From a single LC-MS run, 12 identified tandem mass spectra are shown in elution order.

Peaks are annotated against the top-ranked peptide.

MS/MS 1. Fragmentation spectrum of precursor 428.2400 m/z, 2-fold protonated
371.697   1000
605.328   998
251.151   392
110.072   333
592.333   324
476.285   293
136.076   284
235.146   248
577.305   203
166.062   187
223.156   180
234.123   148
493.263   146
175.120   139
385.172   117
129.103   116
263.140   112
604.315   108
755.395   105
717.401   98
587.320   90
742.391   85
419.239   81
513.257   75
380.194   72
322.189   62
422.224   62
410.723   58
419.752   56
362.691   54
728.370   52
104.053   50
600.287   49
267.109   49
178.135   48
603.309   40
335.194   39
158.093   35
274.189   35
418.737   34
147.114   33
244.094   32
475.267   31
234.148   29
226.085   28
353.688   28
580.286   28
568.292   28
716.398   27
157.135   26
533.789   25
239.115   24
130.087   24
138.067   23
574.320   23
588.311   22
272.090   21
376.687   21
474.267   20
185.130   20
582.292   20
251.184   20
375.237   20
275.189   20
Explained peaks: {"y1": 175.120, "y3": 375.237, "y4": 476.285, "y5": 605.328, "y6": 742.391, "y6++": 371.697, "b2": 251.151, "b3": 380.194, "y1-NH3": 158.093, "y5-H2O": 587.320, "y6-H2O++": 362.691, "a2": 223.156, "int. HE-CO": 239.115, "int. HE": 267.109, "immonium H": 110.072}
Interpretation: LHETSLR
P(correct): 0.99

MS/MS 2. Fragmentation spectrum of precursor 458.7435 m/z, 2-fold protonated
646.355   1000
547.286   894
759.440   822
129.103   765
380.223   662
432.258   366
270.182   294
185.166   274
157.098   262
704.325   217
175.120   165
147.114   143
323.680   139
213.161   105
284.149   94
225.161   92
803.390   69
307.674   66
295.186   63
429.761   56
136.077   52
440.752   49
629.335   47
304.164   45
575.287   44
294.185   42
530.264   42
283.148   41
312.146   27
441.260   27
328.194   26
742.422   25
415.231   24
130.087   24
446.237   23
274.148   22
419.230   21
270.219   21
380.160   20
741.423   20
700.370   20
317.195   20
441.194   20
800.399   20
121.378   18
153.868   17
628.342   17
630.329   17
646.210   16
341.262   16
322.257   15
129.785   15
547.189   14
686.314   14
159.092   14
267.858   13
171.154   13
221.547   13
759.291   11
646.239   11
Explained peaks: {"y1": 175.120, "y3": 317.195, "y4": 446.237, "y5": 575.287, "y6": 704.325, "y7": 803.390, "b2": 213.161, "y6-H2O": 686.314, "a2": 185.166}
Interpretation: IVEEEAAR
P(correct): 0.90

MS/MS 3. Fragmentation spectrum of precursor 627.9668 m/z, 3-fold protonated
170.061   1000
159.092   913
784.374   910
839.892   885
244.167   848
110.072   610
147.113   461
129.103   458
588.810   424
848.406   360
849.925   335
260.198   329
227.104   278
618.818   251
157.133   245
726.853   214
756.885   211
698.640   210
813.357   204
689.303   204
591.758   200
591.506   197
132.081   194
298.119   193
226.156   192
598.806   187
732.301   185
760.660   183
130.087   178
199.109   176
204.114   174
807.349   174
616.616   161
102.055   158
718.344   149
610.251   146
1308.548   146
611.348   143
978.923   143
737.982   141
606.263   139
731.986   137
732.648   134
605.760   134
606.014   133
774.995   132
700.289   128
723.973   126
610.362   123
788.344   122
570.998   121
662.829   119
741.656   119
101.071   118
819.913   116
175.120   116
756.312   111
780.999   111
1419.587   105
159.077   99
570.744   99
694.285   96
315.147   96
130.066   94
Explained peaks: {"y1": 147.113, "y2": 260.198, "y10++": 598.806, "y11++": 662.829, "y13++": 784.374, "y14++": 848.406, "b2": 315.147, "y1-H2O": 129.103, "y1-NH3": 130.087, "y12-NH3++": 718.344, "y14-NH3++": 839.892, "b2-NH3": 298.119, "immonium Q": 101.071, "immonium E": 102.055, "immonium W": 159.092}
Interpretation: WQDQQGQDRYSTEIK
P(correct): 0.99

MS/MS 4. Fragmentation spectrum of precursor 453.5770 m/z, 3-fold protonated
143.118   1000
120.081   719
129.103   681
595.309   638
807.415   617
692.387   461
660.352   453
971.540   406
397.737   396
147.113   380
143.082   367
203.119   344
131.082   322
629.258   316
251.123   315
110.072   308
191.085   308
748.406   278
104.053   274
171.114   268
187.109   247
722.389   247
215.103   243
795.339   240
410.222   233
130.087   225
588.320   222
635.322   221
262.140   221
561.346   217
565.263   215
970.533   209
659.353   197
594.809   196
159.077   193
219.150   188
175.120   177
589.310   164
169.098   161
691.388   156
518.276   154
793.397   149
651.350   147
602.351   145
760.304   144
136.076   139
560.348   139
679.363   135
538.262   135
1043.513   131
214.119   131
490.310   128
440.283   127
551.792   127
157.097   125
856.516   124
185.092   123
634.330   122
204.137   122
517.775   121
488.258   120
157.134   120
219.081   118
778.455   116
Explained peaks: {"y1": 147.113, "y2": 262.140, "y9": 970.533, "y11++": 594.809, "b2": 171.114, "y1-H2O": 129.103, "y1-NH3": 130.087, "a2": 143.118, "immonium M": 104.053}
Interpretation: AVSMDAGRPLVDK
P(correct): 0.90

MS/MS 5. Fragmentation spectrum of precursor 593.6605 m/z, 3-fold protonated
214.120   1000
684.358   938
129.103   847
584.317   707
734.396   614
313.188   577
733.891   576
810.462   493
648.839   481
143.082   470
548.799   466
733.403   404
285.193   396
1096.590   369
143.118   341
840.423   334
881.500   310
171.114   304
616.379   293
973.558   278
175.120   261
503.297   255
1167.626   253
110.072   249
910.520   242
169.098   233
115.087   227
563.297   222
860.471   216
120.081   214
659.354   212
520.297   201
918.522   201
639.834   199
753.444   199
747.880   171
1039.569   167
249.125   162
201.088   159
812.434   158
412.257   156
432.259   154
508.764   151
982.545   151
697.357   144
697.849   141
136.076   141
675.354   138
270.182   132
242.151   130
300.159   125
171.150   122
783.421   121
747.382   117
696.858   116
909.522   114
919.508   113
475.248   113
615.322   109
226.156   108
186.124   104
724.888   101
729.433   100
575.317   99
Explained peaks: {"y1": 175.120, "y4": 432.259, "y5": 503.297, "y6": 616.379, "y7": 753.444, "y8": 810.462, "y9": 881.500, "y10": 982.545, "y11": 1039.569, "y12": 1096.590, "y12++": 548.799, "y13": 1167.626, "y13++": 584.317, "y14++": 648.839, "y15++": 684.358, "y16++": 733.891, "y17++": 783.421, "b2": 143.082, "b3": 214.120, "b4": 313.188, "b5": 412.257, "y13-H2O++": 575.317, "y14-H2O++": 639.834, "y15-H2O++": 675.354, "y16-H2O++": 724.888, "a2": 115.087, "a3": 186.124, "a4": 285.193, "int. AV-CO": 143.118, "int. AV": 171.114, "int. AE": 201.088, "int. AAV": 242.151, "int. AVV": 270.182, "int. VAE": 300.159, "immonium H": 110.072, "y16++ isotope": 734.396}
Interpretation: AAAVVAEAGGTAGHLASVAR
P(correct): 0.99

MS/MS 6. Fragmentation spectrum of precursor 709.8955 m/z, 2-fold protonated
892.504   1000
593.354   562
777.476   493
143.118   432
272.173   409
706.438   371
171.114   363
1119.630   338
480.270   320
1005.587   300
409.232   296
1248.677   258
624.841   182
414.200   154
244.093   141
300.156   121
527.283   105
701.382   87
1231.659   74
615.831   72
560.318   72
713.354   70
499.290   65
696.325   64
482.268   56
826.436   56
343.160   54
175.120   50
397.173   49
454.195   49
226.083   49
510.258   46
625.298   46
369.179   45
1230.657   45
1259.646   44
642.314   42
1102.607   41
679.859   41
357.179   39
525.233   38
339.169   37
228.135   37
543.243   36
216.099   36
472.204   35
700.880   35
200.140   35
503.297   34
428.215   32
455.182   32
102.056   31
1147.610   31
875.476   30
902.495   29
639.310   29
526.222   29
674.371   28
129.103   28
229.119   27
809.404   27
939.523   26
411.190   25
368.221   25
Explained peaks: {"y1": 175.120, "y2": 272.173, "y3": 409.232, "y4": 480.270, "y5": 593.354, "y6": 706.438, "y7": 777.476, "y8": 892.504, "y9": 1005.587, "y9++": 503.297, "y10": 1119.630, "y10++": 560.318, "y11": 1248.677, "y11++": 624.841, "y12++": 674.371, "b2": 171.114, "b3": 300.156, "b4": 414.200, "b5": 527.283, "b6": 642.314, "b7": 713.354, "b8": 826.436, "b9": 939.523, "b11": 1147.610, "y8-NH3": 875.476, "y10-NH3": 1102.607, "y11-H2O": 1230.657, "y11-NH3": 1231.659, "y11-H2O++": 615.831, "b4-NH3": 397.173, "b5-NH3": 510.258, "b7-NH3": 696.325, "b8-NH3": 809.404, "a2": 143.118, "a5": 499.290, "prec-NH3++": 701.382, "int. NL-CO": 200.140, "int. EN-CO": 216.099, "int. EN-H2O": 226.083, "int. NL": 228.135, "int. VE": 229.119, "int. EN": 244.093, "int. ENL-H2O": 339.169, "int. VEN": 343.160, "int. ENL": 357.179, "int. ENLD": 472.204, "immonium E": 102.056}
Interpretation: AVENLDAILAHPR
P(correct): 0.99

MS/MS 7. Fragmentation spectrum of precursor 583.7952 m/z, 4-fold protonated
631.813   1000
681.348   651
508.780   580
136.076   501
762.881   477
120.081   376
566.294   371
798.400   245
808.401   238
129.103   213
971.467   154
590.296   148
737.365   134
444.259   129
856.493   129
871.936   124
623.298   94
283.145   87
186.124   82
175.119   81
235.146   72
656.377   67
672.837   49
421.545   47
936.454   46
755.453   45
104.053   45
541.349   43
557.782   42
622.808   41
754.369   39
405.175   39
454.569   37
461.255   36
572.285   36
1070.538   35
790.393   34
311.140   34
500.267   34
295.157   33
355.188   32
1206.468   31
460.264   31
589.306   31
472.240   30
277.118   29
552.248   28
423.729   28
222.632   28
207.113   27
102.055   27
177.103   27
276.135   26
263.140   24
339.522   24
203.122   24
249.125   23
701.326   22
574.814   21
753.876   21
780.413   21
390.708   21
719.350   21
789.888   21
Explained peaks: {"y1": 175.119, "y3": 460.264, "y4": 589.306, "y4++": 295.157, "y6++": 423.729, "y8++": 508.780, "y8+++": 339.522, "y9++": 566.294, "y10++": 631.813, "y10+++": 421.545, "y11++": 681.348, "y11+++": 454.569, "y12++": 762.881, "y13++": 798.400, "y14++": 871.936, "y15++": 936.454, "b2": 186.124, "b5": 461.255, "b6": 590.296, "b7": 737.365, "b8": 808.401, "b9": 971.467, "b10": 1070.538, "y5-NH3": 701.326, "y8-NH3++": 500.267, "y9-NH3++": 557.782, "y10-H2O++": 622.808, "y10-NH3++": 623.298, "y11-NH3++": 672.837, "y12-H2O++": 753.876, "y12-NH3++": 754.369, "y13-NH3++": 789.888, "b6-H2O": 572.285, "b7-H2O": 719.350, "b8-H2O": 790.393, "a8": 780.413, "int. YV-CO": 235.146, "int. FE-CO": 249.125, "int. YV": 263.140, "int. AGF": 276.135, "int. FE": 277.118, "int. AGFE": 405.175, "immonium E": 102.055, "immonium M": 104.053, "immonium F": 120.081, "immonium Y": 136.076}
Interpretation: GKAGFEFAYVMDGLKEERER
P(correct): 0.99

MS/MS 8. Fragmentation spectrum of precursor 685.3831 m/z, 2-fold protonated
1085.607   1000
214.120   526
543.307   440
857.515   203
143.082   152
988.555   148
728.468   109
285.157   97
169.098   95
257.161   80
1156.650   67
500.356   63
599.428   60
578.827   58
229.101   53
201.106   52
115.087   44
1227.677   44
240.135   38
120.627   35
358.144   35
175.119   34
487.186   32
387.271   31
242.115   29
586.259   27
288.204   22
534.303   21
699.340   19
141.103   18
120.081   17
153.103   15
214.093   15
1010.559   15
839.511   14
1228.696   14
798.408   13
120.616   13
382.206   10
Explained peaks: {"y1": 175.119, "y2": 288.204, "y3": 387.271, "y4": 500.356, "y5": 599.428, "y6": 728.468, "y7": 857.515, "y8": 988.555, "y9": 1085.607, "y9++": 543.307, "y10": 1156.650, "y10++": 578.827, "y11": 1227.677, "b2": 143.082, "b3": 214.120, "b4": 285.157, "b5": 382.206, "y7-H2O": 839.511, "y9-H2O++": 534.303, "a2": 115.087, "a4": 257.161, "int. AP-CO": 141.103, "int. AP": 169.098, "int. PM-CO": 201.106, "int. PM": 229.101, "int. AAP": 240.135, "int. PME": 358.144, "int. PMEE": 487.186, "int. PMEEV": 586.259, "int. PMEEVI": 699.340}
Interpretation: AAAAPMEEVIVLR
P(correct): 0.99

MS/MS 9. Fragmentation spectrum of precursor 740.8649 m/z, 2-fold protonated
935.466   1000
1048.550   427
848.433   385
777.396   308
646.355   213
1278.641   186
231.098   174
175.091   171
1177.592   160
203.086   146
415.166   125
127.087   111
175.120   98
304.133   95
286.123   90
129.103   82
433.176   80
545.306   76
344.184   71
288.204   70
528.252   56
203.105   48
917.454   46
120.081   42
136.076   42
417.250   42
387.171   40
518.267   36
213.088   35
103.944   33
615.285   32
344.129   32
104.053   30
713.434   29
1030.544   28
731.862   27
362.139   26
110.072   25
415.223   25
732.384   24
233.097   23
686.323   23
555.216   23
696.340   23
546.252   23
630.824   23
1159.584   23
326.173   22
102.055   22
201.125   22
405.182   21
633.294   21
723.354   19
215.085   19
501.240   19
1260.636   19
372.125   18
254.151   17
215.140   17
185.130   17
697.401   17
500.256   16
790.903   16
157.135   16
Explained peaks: {"y1": 175.120, "y2": 288.204, "y3": 417.250, "y4": 545.306, "y5": 646.355, "y6": 777.396, "y7": 848.433, "y8": 935.466, "y9": 1048.550, "y10": 1177.592, "y11": 1278.641, "b2": 203.086, "b3": 304.133, "b4": 433.176, "b6": 633.294, "y8-H2O": 917.454, "y9-H2O": 1030.544, "y10-H2O": 1159.584, "y11-H2O": 1260.636, "y11-H2O++": 630.824, "y12-H2O++": 696.340, "b3-H2O": 286.123, "b4-H2O": 415.166, "b5-H2O": 528.252, "b6-H2O": 615.285, "b7-H2O": 686.323, "a2": 175.091, "a4": 405.182, "prec-H2O++": 731.862, "int. LS": 201.125, "int. TE-CO": 203.105, "int. TE-H2O": 213.088, "int. MT-H2O": 215.085, "int. TE": 231.098, "int. MT": 233.097, "int. TEL-H2O": 326.173, "int. MTE-H2O": 344.129, "int. TEL": 344.184, "int. MTE": 362.139, "immonium E": 102.055, "immonium M": 104.053}
Interpretation: AMTELSAMTQELR
P(correct): 0.99

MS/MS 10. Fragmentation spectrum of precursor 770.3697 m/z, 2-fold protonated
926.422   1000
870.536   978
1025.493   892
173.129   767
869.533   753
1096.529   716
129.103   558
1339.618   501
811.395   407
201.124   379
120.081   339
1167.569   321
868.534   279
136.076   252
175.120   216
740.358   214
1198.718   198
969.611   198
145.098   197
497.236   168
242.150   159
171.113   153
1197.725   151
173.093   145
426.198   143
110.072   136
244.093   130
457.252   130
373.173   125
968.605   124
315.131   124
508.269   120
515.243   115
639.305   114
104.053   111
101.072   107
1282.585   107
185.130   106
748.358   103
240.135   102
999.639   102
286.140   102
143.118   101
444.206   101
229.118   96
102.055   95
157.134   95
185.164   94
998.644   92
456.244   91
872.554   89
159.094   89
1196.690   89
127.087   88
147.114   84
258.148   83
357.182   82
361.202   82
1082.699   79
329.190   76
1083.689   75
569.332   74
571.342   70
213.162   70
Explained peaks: {"y1": 175.120, "y2": 361.202, "y3": 508.269, "y4": 639.305, "y5": 740.358, "y6": 811.395, "y7": 926.422, "y8": 1025.493, "y9": 1096.529, "y10": 1167.569, "y11": 1282.585, "y12": 1339.618, "b2": 201.124, "b3": 258.148, "b4": 373.173, "b5": 444.206, "b6": 515.243, "b3-H2O": 240.135, "b5-H2O": 426.198, "b6-H2O": 497.236, "a2": 173.129, "int. LG-CO": 143.118, "int. AT-CO": 145.098, "int. LG": 171.113, "int. AT": 173.093, "int. AAV": 242.150, "int. GDA": 244.093, "int. LGD": 286.140, "int. GDAA": 315.131, "immonium M": 104.053, "immonium F": 120.081, "immonium W": 159.094}
Interpretation: SLGDAAVDATMFWR
P(correct): 0.99

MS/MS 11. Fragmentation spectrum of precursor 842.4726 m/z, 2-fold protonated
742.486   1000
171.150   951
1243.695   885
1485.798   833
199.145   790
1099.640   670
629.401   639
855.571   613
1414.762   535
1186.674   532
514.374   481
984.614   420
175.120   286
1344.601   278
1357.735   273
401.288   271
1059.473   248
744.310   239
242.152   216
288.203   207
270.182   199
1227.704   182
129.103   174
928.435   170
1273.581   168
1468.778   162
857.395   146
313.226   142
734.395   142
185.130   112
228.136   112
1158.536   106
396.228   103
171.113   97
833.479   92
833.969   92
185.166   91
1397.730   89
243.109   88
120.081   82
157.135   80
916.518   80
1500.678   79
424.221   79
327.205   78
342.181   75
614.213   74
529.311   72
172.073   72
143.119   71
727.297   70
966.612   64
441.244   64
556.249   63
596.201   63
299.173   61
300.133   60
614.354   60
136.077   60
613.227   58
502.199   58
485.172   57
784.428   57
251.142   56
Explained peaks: {"y1": 175.120, "y2": 288.203, "y3": 401.288, "y4": 514.374, "y5": 629.401, "y6": 742.486, "y7": 855.571, "y8": 984.614, "y9": 1099.640, "y10": 1186.674, "y11": 1243.695, "y12": 1357.735, "y13": 1414.762, "y14": 1485.798, "b2": 199.145, "b3": 270.182, "b4": 327.205, "b5": 441.244, "y13-NH3": 1397.730, "y14-NH3": 1468.778, "y14-H2O++": 734.395, "y15-NH3++": 784.428, "b5-NH3": 424.221, "a2": 171.150, "int. VA-CO": 143.119, "int. VA": 171.113, "int. GN": 172.073, "int. VAG": 228.136, "int. AGN": 243.109, "int. AGNG": 300.133, "int. VAGN": 342.181}
Interpretation: VVAGNGSDEIIDLLIR
P(correct): 0.99
Probably mixed in: IAGVADVMALGMDM(ox)FK/2 at m/z 842.91, with b2 185.130, b3 242.152, y4 556.249, y6 744.310, y7 857.395, y8 928.435, y9 1059.473, y10 1158.536, y12 1344.601

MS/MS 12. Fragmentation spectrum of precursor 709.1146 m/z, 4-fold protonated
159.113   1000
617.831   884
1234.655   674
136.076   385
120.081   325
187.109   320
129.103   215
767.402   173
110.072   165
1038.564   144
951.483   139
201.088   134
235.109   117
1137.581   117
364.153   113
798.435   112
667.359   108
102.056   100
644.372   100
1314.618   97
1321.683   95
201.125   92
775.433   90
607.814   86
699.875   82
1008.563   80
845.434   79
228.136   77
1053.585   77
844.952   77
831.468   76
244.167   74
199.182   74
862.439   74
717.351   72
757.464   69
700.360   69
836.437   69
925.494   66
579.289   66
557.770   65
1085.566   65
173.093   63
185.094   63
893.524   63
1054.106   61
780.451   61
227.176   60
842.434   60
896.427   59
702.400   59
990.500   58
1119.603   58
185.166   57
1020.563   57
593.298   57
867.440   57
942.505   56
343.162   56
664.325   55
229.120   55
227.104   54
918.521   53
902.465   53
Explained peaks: {"y6": 780.451, "y7": 893.524, "y8": 1008.563, "y10": 1234.655, "y10++": 617.831, "y11++": 667.359, "y13++": 767.402, "b2": 187.109, "b8": 862.439, "b10": 990.500, "b11": 1137.581, "b24+++": 896.427, "y1-H2O": 129.103, "y9-H2O": 1119.603, "b4-H2O": 343.162, "a2": 159.113, "int. EA-CO": 173.093, "int. EA": 201.088, "int. SI": 201.125, "int. PE": 227.104, "int. NL": 228.136, "int. EV": 229.120, "int. YA": 235.109, "int. YAE": 364.153, "immonium E": 102.056, "immonium F": 120.081, "immonium Y": 136.076}
Interpretation: SVSSIMKEAGFYAEVPEDLFNLMKK
P(correct): 0.90

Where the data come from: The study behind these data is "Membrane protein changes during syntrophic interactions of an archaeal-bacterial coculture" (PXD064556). The study covers Nitratidesulfovibrio vulgaris str. Hildenborough and Methanococcus maripaludis S2. Proteolysis was carried out with trypsin. Fragmentation by HCD; spectra measured on Orbitrap Exploris 480.